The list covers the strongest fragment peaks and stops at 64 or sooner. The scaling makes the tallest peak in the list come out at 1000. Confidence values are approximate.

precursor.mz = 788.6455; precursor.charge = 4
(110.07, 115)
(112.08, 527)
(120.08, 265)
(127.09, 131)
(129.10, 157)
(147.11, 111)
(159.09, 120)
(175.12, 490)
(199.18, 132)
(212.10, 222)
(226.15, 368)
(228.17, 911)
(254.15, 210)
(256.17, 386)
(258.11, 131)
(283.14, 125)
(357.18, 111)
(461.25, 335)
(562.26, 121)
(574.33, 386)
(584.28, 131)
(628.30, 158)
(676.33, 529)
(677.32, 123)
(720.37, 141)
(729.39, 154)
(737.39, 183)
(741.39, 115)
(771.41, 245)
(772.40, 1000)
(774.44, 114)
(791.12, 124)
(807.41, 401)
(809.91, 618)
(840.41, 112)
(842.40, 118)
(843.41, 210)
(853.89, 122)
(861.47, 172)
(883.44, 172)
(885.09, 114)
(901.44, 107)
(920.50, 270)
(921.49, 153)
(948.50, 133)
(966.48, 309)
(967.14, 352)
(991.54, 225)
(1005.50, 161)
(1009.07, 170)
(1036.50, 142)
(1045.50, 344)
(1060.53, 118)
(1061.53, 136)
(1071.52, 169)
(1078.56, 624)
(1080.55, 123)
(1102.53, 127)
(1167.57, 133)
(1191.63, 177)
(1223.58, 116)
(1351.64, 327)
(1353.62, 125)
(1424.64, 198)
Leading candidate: RQVEDLQ(deam)ATFSSIHSFQDLSSSILAQSR
Assignment confidence: 0.45
Competing matches: RQVEDLQATFSSIHSFQ(deam)DLSSSILAQSR - 0.20; RQVEDLQATFSSIHSFQDLSSSILAQSR with an M+1 precursor - 0.10
Neutral mass: 3150.553 Da
Matched peaks (best match): 110.07 imm H | 120.08 imm F | 175.12 y1 | 461.25 y4 | 574.33 y5 | 628.30 b5 | 741.39 b6 | 774.44 y7 | 842.40 b15-NH3 2+ | 861.47 y8 | 948.50 y9 | 1102.53 b19 2+

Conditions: Source species: Homo sapiens. Sample details: material: colon biopsy tissue; clinical group: severe ulcerative colitis; treatment: none (no infliximab history). Protease for the digest: trypsin. Mass spectrometer: Orbitrap Exploris 480. Fragmentation method: HCD.